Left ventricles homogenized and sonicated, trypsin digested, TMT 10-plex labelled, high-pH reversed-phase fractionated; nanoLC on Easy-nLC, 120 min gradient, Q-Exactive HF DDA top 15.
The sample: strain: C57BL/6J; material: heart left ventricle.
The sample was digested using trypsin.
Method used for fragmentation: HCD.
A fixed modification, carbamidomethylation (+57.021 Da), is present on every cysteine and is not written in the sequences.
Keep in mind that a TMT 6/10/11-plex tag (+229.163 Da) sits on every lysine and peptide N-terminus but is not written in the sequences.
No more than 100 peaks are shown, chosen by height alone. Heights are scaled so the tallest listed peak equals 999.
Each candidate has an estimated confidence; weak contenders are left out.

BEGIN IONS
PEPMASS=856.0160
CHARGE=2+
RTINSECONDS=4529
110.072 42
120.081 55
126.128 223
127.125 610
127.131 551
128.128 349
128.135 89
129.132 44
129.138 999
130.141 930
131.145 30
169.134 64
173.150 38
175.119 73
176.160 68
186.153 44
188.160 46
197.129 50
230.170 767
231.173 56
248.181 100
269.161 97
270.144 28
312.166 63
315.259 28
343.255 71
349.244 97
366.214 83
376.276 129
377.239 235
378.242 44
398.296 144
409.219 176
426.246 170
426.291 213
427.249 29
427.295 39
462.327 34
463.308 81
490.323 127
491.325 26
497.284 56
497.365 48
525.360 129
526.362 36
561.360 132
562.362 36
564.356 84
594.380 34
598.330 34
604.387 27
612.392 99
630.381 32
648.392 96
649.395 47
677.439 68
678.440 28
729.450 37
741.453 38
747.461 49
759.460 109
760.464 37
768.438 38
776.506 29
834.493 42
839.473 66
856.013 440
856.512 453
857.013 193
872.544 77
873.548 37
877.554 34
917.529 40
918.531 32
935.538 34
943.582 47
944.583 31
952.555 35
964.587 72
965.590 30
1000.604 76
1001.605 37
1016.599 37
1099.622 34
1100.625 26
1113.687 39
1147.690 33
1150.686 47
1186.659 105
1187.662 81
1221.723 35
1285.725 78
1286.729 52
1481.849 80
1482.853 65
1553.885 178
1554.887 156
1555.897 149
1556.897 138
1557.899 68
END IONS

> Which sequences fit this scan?
1. PVVSFIAGITAPPGR, 90%

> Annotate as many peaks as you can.
120.081 immonium F, 126.128 reporter, 127.125 reporter, 127.131 reporter, 128.128 reporter, 128.135 reporter, 129.132 reporter, 129.138 reporter, 130.141 reporter, 131.145 reporter, 175.119 y1, 230.170 intact tag, 231.173 intact tag iso1, 270.144 int(TAP), 312.166 y3-NH3, 398.296 a2, 409.219 y4-NH3, 426.246 y4, 426.291 b2, 427.249 y4 iso1, 427.295 b2 iso1, 497.284 y5, 497.365 a3, 525.360 b3, 526.362 b3 iso1, 594.380 b4-H2O, 598.330 y6, 612.392 b4, 741.453 b5-H2O, 759.460 b5, 760.464 b5 iso1, 768.438 y8, 839.473 y9, 856.013 p^2, 856.512 p^2 iso1, 857.013 p^2 iso2, 872.544 b6, 873.548 b6 iso1, 935.538 y10-NH3, 943.582 b7, 944.583 b7 iso1, 952.555 y10, 1000.604 b8, 1001.605 b8 iso1, 1099.622 y11, 1100.625 y11 iso1, 1113.687 b9, 1186.659 y12, 1187.662 y12 iso1, 1285.725 y13, 1286.729 y13 iso1